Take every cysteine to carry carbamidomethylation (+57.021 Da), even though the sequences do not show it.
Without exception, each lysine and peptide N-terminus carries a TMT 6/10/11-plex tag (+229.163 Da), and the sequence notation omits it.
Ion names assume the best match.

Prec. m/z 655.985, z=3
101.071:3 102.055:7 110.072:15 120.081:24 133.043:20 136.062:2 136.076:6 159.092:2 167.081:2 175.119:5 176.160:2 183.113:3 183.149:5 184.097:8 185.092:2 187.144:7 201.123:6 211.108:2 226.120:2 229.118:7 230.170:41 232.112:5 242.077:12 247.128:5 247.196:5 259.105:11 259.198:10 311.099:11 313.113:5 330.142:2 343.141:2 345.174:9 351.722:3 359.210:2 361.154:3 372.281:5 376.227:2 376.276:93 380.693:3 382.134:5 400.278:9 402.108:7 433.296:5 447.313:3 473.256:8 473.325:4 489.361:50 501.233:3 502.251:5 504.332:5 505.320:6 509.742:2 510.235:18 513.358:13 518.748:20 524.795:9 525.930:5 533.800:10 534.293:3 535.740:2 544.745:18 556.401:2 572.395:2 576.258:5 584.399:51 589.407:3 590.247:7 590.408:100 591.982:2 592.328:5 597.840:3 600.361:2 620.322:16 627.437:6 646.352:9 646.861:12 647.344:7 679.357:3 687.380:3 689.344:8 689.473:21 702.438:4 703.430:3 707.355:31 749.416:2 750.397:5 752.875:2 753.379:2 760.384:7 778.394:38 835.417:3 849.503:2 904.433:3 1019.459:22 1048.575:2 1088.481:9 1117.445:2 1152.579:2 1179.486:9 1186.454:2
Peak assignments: 376.276 [y1], 489.361 [y2], 590.408 [y3], 689.473 [y4], 849.503 [y5], 359.210 [b1], 473.256 [b2], 620.322 [b3], 707.355 [b4], 778.394 [b5], 835.417 [b6], 1117.445 [b8], 572.395 [y3-H2O], 689.344 [b4-H2O], 760.384 [b5-H2O], 904.433 [b7-H3PO4], 1019.459 [b8-H3PO4], 1179.486 [b9-H3PO4], 592.328 [a3], 679.357 [a4], 750.397 [a5], 183.113 [internal VT-H2O], 201.123 [internal VT], 343.141 [internal CVT-H2O], 361.154 [internal CVT], 102.055 [imm E], 120.081 [imm F], 133.043 [imm C(cam)], 230.170 [whole tag]
Rank 1: ENFSAGS[Phospho]DCVTLK
Posterior probability: 99%
Calculated mass: 1964.9320 Da
From protein: Protein FAM110C (Fam110c, Q8VE94)
Residues: 344-356
Organism: Mus musculus
Precursor neutral mass: 1964.933 Da
Order not shown by the fragments: S7-D8

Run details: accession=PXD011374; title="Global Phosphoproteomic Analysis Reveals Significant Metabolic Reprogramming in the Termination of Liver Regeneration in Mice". The sample was prepared from Mus musculus. Protein cleavage by trypsin. Spectra from Q Exactive Plus, fragmentation method HCD.